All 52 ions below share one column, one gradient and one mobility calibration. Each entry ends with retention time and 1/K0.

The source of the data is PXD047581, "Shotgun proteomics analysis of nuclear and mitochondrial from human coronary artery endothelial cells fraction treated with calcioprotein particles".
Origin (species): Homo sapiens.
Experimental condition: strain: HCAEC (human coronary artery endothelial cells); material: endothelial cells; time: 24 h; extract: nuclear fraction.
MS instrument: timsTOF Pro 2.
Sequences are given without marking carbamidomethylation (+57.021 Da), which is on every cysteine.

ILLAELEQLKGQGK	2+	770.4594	32.5	1.081
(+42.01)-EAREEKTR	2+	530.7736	10.0	0.868
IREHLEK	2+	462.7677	6.6	0.805
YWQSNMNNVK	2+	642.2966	14.3	0.924
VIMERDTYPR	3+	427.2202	11.8	0.737
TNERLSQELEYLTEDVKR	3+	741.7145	34.0	0.959
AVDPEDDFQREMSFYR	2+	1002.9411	35.3	1.137
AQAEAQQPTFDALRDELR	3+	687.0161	31.1	0.950
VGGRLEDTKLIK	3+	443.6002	12.8	0.751
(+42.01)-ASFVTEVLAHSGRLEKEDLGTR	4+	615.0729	45.2	0.857
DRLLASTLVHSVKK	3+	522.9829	17.2	0.845
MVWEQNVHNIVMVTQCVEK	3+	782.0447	39.4	1.020
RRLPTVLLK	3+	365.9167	14.3	0.742
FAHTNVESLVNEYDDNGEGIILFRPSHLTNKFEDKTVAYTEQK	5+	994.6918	41.9	1.127
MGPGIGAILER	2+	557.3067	32.9	0.890
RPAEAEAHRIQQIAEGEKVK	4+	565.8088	15.0	0.853
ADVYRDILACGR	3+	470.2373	23.7	0.751
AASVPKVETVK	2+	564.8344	10.9	0.927
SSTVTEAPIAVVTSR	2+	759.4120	28.3	1.037
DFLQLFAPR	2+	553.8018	48.0	0.853
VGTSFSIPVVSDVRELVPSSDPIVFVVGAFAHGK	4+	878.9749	53.3	1.041
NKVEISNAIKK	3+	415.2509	8.6	0.724
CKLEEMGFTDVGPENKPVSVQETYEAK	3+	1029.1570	29.8	1.072
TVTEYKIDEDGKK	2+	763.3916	9.0	1.018
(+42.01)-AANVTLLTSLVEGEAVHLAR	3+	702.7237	37.4	0.888
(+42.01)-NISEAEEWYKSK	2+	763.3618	28.6	1.032
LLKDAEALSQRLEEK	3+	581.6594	22.9	0.890
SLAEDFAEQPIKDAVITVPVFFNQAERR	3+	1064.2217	49.8	1.263
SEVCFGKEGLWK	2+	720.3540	24.4	1.014
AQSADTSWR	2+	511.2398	9.1	0.825
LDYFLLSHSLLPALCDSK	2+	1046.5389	49.9	1.239
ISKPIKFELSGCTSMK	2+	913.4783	21.1	1.125
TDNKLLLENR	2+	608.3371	13.3	0.930
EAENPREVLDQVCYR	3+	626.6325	26.1	0.854
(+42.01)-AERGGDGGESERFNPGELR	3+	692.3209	18.7	0.949
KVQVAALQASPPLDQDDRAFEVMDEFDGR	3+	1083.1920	43.1	1.080
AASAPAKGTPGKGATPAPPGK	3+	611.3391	8.1	0.920
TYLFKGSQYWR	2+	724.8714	24.9	1.028
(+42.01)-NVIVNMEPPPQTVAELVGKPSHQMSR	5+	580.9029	31.2	0.904
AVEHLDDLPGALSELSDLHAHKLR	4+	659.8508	36.7	0.924
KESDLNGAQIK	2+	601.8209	8.5	0.896
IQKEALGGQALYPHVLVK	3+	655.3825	26.3	0.940
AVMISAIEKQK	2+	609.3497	15.4	0.958
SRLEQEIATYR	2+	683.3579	17.0	0.940
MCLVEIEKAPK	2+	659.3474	21.2	0.982
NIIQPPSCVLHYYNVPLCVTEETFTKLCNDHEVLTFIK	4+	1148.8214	51.4	1.257
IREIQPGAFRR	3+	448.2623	11.9	0.783
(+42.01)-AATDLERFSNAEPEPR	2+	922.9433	30.7	1.117
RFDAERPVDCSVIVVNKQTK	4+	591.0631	19.2	0.869
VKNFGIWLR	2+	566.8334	27.7	0.917
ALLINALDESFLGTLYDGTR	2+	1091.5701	52.9	1.253
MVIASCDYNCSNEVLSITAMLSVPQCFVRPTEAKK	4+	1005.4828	50.6	1.124